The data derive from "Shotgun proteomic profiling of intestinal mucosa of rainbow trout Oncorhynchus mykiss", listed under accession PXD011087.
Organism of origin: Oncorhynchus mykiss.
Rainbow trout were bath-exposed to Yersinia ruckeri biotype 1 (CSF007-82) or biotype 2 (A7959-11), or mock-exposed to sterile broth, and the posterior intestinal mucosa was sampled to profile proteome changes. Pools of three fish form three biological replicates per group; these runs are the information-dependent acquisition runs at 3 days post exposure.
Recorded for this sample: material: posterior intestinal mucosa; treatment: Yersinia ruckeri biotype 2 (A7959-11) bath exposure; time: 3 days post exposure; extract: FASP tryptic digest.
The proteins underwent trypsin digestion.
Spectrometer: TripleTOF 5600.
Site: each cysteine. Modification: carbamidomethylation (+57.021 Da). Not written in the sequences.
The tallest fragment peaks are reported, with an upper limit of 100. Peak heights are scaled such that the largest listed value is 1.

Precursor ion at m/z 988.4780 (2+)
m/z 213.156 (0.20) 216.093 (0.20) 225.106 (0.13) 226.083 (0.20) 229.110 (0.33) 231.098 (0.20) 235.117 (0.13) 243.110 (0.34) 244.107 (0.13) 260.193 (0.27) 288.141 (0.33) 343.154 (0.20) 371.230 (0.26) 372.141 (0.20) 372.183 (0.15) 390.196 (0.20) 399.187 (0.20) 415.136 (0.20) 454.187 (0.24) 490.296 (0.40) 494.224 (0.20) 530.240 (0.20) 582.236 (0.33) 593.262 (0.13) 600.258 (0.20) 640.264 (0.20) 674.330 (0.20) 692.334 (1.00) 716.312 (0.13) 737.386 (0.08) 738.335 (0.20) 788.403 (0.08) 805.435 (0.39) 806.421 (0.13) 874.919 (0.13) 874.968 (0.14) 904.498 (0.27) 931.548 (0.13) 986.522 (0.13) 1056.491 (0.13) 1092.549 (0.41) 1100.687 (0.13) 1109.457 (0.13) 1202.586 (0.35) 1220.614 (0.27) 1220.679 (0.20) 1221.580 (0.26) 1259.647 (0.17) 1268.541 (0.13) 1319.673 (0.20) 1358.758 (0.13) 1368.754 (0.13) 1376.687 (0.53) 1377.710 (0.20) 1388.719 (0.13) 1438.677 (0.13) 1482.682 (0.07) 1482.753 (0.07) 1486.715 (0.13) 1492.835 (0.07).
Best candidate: VENQEGVQGMVISDTELK
Confidence: fairly confident, 90%
PTMs: none
Chemical formula: C82H138N22O32S
Calculated mass: 1974.9568 Da
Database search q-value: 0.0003
Measured neutral mass: 1974.941 Da
Fragment ions: y2 +LK = 260.193, y4 +TE = 490.296, y6 +SD = 692.334, y7 +I = 805.435, y8 +V = 904.498, y10 +GM = 1092.549, y11 +Q = 1220.614, y12 +V = 1319.673, y13 +G = 1376.687, b3 +VEN = 343.154, b5 +QE = 600.258, y3-H2O = 371.230, y6-H2O = 674.330, y7-NH3 = 788.403, y11-H2O = 1202.586, b4-NH3 = 454.187, b5-H2O = 582.236, b6-NH3 = 640.264, b7-H2O = 738.335, int(VI) = 213.156